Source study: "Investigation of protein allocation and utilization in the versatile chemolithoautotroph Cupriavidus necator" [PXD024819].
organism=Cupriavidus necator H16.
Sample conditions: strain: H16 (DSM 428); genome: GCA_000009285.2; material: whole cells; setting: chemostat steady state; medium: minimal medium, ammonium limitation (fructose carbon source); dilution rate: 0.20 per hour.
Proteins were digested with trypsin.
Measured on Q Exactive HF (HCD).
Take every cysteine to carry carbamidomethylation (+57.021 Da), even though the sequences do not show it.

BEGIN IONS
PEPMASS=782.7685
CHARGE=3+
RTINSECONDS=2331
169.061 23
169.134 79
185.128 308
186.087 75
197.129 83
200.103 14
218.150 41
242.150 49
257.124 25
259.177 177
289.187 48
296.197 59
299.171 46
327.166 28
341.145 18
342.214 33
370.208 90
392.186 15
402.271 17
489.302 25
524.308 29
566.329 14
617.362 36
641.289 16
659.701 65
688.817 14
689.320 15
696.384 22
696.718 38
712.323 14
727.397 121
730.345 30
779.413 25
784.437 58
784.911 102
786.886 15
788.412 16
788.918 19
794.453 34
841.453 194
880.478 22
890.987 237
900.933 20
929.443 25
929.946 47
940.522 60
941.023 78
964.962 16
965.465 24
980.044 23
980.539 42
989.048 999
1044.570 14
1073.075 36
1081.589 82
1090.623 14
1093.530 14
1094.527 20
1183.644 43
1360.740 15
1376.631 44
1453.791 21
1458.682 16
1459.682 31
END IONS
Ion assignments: y(2) (218.15); y(3) (289.19); y(4) (402.27); y(5) (489.30); y(7) (617.36); y(14) (1183.64); y(16) (1453.79); y(16)++ (727.40); y(17)++ (784.91); y(18)++ (841.45); y(19)++ (890.99); y(20)++ (940.52); y(21)++ (989.05); y(23)++ (1081.59); b(2) (185.13); b(3) (242.15); b(4) (370.21); b(6) (566.33); y(21)-H2O++ (980.04); y(21)-NH3++ (980.54); y(22)-NH3++ (1044.57); y(23)-NH3++ (1073.08); a(4) (342.21); internal PV-CO (169.13); internal GQ (186.09); internal PV (197.13); internal PVV (296.20); internal LGQ (299.17); internal PVVID (524.31); y(20)++ isotope (941.02)
Best match: ALGQPVVIDNRPGAGGNIGASLAAK
Certainty: 0.99
Mods: none | Formula: C101H172N32O32 | Monoisotopic mass: 2345.2815 Da | Precursor mass error: +0.9 ppm | Bond coverage: 14 of 24 | Source protein: Probable extra-cytoplasmic solute receptor (H16_B0202, Q0K4S1) | Position in protein: 69-93